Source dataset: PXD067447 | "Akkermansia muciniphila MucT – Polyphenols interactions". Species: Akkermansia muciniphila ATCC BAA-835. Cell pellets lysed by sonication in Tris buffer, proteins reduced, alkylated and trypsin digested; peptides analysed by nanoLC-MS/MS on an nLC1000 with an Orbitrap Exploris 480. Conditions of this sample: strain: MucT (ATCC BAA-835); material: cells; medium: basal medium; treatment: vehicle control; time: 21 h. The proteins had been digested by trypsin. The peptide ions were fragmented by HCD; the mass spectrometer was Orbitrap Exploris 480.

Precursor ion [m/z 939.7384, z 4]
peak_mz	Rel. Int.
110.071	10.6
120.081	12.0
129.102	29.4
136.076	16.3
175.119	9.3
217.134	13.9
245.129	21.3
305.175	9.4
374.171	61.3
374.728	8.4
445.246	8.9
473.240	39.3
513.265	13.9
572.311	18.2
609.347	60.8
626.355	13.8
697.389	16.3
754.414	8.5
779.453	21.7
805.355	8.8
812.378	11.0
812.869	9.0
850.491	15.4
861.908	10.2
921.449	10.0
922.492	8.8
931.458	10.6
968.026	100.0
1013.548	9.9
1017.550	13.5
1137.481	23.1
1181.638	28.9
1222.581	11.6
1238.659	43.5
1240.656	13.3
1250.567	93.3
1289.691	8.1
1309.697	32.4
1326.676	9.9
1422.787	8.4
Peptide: GGEEADALHEAGIPFEVVPGVTSAIAGPAYAGIPVTHR
Match confidence: probable, 90%
Mods: none | Elemental formula: C168H259N45O53 | Calculated mass: 3754.8955 Da | Mass error: +7.7 ppm | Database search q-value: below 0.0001 | Taxon: Akkermansia muciniphila | Observed mass: 3754.924 Da | Stretches of unproven order: G1-G12, P14-E16, P19-A24, P28-A29, G32-I33, P34-H37
Peak assignments: 968.026 is y20^2 | 1250.567 is b13 | 374.171 is internal PFE | 609.347 is y5 | 1238.659 is y12 | 473.240 is internal PFEV | 1309.697 is y13 | 1181.638 is y11 | 1137.481 is b12 | 779.453 is y7 | 245.129 is internal PF | 572.311 is internal PFEVV | 136.076 is Y immonium | 850.491 is y8 | 217.134 is internal PF-28 | 513.265 is internal PGVTSA | 1017.550 is y21^2 | 120.081 is F immonium | 812.378 is b16^2 | 110.071 is H immonium | 861.908 is b17^2 | 1013.548 is y9 | 305.175 is y5^2 | 175.119 is y1 | 1422.787 is y14